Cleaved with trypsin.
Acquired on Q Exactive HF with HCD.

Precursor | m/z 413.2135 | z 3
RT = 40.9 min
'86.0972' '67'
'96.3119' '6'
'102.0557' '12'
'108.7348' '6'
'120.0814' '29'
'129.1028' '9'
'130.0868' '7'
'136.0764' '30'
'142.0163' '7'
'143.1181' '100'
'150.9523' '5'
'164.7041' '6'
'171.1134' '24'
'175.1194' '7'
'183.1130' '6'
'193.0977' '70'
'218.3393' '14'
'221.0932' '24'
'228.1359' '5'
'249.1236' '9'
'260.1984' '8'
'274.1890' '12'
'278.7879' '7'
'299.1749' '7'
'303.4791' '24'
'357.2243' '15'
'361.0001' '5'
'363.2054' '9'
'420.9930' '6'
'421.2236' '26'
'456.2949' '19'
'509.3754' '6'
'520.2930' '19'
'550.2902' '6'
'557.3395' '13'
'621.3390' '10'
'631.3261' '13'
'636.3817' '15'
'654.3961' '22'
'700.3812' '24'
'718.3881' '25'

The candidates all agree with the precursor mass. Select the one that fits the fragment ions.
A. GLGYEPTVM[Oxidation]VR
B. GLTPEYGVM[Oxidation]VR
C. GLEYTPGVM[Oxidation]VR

A; GLGYEPTVM[Oxidation]VR. Matched b and y ions: 8 for A, 5 for B and 5 for C.

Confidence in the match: 0.99
Matched peaks:
  175.1194 y1
  274.1890 y2
  421.2236 y3
  520.2930 y4
  621.3390 y5
  718.3881 y6
  171.1134 b2
  228.1359 b3
  357.2243 y3-CH4SO
  456.2949 y4-CH4SO
  557.3395 y5-CH4SO
  654.3961 y6-CH4SO
  700.3812 y6-H2O
  143.1181 a2
  193.0977 int GY-CO
  221.0932 int GY
  86.0972 imm. L/I
  102.0557 imm. E
  136.0764 imm. Y